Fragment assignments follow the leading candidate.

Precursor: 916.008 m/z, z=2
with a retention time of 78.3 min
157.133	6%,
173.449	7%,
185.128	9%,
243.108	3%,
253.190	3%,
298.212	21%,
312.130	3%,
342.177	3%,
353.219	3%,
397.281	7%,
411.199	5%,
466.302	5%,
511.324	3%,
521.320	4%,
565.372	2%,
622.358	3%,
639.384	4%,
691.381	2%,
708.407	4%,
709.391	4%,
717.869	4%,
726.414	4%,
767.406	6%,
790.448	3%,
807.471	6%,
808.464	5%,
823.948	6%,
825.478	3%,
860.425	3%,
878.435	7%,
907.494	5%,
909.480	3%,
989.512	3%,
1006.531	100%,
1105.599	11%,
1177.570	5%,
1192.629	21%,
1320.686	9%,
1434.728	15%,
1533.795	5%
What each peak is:
mz,ion
521.320,y4
909.480,y8
1006.531,y9
1105.599,y10
1192.629,y11
1320.686,y12
1434.728,y13
717.869,y13²⁺
1533.795,y14
767.406,y14²⁺
823.948,y15²⁺
185.128,b2
298.212,b3
397.281,b4
511.324,b5
639.384,b6
726.414,b7
825.478,b8
989.512,y9-NH3
622.358,b6-NH3
708.407,b7-H2O
709.391,b7-NH3
807.471,b8-H2O
808.464,b8-NH3
157.133,a2
907.494,precursor-NH3²⁺
243.108,int. NQ
342.177,int. VNQ
Top hit: AIIVNQSVPGTTEAFRK
Confidence: firm, 99%
Alternatives: none
Modifications: none
Molecular formula: C81H135N23O25
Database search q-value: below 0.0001
Observed mass: 1830.001 Da

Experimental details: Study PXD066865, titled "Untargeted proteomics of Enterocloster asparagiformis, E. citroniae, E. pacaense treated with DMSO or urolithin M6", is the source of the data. Experimental condition: material: cell lysate; treatment: vehicle (DMSO); time: 4 h. Protein digestion was performed with trypsin. Measured on Orbitrap Fusion.